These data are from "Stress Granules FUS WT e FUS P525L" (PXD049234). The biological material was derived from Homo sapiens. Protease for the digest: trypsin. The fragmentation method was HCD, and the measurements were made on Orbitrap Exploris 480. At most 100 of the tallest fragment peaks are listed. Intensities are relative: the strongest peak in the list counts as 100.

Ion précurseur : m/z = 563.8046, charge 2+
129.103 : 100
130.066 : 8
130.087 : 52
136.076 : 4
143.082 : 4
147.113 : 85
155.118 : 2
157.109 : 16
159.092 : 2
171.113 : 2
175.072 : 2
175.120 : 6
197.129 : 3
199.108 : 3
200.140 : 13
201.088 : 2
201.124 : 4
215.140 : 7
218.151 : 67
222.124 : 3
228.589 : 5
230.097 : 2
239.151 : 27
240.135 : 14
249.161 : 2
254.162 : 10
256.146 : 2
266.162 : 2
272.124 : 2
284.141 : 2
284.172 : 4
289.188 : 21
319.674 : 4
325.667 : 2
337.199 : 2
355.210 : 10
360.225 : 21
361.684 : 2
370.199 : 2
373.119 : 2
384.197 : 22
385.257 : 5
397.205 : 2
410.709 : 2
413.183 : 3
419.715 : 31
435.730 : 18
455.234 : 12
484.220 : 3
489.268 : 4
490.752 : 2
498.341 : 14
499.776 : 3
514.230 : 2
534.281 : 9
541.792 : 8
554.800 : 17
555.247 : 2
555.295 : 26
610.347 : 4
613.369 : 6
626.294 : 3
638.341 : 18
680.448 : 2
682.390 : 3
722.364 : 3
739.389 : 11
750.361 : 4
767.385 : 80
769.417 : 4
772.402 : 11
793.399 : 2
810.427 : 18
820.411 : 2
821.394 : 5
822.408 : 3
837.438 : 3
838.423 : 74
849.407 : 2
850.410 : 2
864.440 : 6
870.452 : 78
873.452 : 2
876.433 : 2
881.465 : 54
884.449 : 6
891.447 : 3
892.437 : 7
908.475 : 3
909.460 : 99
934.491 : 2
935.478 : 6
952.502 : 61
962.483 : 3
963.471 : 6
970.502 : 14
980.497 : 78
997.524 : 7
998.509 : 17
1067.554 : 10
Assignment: RPTPWEAAAK
Est. probability: 99%
PTMs: none | Formula: C51H79N15O14 | Intensity explained: 76% | Backbone bonds with an ion: 8 of 9 | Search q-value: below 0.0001 | Protein match: Isoform 2 of Synaptopodin-2 (SYNPO2, Q9UMS6-2) | Species: Homo sapiens | Order not fixed by the main ion series: P4-W5
Ions assigned:
  129.103 y(1)-H2O
  130.087 y(1)-NH3
  143.082 int AA
  147.113 y(1)
  159.092 immonium W
  171.113 int PT-CO
  199.108 int PT
  200.140 y(2)-H2O
  201.088 int EA
  201.124 y(2)-NH3
  218.151 y(2)
  254.162 b(2)
  256.146 int PW-CO
  272.124 int EAA
  284.141 int PW
  289.188 y(3)
  319.674 b(5)++
  337.199 b(3)-H2O
  355.210 b(3)
  360.225 y(4)
  384.197 b(6)++
  410.709 b(7)-H2O++
  413.183 int PWE
  419.715 b(7)++
  455.234 b(8)++
  484.220 int PWEA
  489.268 y(5)
  490.752 b(9)++
  514.230 int TPWE
  554.800 p-H2O++
  555.295 p-NH3++
  610.347 a(5)
  626.294 int PWEAAA
  638.341 b(5)
  739.389 a(6)
  750.361 b(6)-NH3
  767.385 b(6)
  772.402 y(7)
  810.427 a(7)
  820.411 b(7)-H2O
  821.394 b(7)-NH3
  838.423 b(7)
  873.452 y(8)
  881.465 a(8)
  891.447 b(8)-H2O
  892.437 b(8)-NH3
  909.460 b(8)
  952.502 a(9)
  962.483 b(9)-H2O
  963.471 b(9)-NH3
  970.502 y(9)
  980.497 b(9)